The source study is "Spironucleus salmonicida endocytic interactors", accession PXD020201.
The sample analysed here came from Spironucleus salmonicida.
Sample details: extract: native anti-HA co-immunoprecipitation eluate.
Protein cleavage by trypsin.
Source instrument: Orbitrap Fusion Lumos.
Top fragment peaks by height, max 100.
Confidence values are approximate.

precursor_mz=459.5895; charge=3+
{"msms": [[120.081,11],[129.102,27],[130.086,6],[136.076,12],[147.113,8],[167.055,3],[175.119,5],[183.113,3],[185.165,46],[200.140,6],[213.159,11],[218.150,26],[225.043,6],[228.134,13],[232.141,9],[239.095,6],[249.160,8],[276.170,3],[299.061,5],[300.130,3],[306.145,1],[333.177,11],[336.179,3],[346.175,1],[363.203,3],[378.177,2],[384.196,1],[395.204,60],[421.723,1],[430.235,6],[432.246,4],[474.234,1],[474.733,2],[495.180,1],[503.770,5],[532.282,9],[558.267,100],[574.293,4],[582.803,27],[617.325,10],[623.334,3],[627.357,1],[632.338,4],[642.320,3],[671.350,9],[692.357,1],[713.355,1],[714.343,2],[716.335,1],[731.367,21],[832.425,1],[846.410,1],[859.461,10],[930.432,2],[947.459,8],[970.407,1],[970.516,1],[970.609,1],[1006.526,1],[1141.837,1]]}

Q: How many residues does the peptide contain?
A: 13 amino acid residues.

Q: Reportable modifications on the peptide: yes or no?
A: No, there is none to report.

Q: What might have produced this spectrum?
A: LVTGFKNGQVDAK
Probability correct: 0.99

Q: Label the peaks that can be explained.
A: 120.08 imm. F | 129.10 y1-H2O+ | 130.09 y1-NH3+ | 147.11 y1+ | 185.17 a2+ | 200.14 y2-H2O+ | 213.16 b2+ | 218.15 y2+ | 228.13 int. QV | 276.17 int. FK | 300.13 int. NGQ | 306.15 int. TGF | 333.18 y3+ | 421.72 y8-NH3++ | 430.24 y8++ | 432.25 y4+ | 503.77 y9++ | 532.28 y10++ | 574.29 y11-NH3++ | 582.80 y11++ | 617.33 y6+ | 623.33 y12-H2O++ | 632.34 y12++ | 713.36 y7-H2O+ | 714.34 y7-NH3+ | 731.37 y7+ | 859.46 y8+ | 1006.53 y9+

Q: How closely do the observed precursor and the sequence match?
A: From the calculated m/z, 459.5893, an error of +0.5 ppm follows.

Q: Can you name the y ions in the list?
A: y1, y2, y3, y4, y6, y7, y8, y9, y10, y11 and y12.

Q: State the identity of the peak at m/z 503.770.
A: Peak at m/z 503.770, assigned y9++: the last 9 residues (FKNGQVDAK), charge 2+.

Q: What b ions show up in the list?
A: b2.